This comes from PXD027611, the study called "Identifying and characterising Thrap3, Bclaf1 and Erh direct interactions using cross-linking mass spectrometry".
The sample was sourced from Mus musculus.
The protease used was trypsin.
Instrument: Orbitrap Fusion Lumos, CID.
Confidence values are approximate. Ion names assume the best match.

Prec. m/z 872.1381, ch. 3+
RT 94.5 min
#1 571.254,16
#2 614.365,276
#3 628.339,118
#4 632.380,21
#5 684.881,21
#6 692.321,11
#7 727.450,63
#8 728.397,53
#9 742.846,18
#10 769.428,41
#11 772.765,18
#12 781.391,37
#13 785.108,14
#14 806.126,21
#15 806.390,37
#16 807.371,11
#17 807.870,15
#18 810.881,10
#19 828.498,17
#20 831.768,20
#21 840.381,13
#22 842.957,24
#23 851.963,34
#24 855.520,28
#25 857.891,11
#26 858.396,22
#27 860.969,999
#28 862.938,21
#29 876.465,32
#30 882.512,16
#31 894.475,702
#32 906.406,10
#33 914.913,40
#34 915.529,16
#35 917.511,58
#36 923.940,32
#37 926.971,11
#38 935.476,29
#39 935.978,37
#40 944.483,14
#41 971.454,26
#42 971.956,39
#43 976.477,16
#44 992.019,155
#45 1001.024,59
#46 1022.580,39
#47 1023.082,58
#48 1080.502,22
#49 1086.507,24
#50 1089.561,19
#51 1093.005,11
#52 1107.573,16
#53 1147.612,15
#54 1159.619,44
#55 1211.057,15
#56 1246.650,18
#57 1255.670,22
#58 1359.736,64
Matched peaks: b5 = 571.25 | y5 = 614.37 | y11++ = 628.34 | internal-PPNPIL = 632.38 | y12++ = 684.88 | y6 = 727.45 | y13++ = 728.40 | b7 = 781.39 | y7 = 828.50 | y16-H2O++ = 851.96 | y16++ = 860.97 | b8-H2O = 876.47 | b8 = 894.48 | y8 = 915.53 | y17++ = 917.51 | y19++ = 1022.58 | y19++ iso1 = 1023.08 | b11 = 1159.62 | b12 = 1246.65 | y11 = 1255.67 | b13 = 1359.74
Sequence: DFPPNPILPPASLPQDSTLPTIQR
Confidence in the match: highly likely, 90%
Alternatives: none in contention
Error: +4.7 ppm
Matched intensity: 74%
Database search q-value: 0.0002
Protein match: PHD and RING finger domain-containing protein 1 (Phrf1, A6H619)
Protein positions: 1306-1329
Taxon: Mus musculus
Precursor neutral mass: 2613.392 Da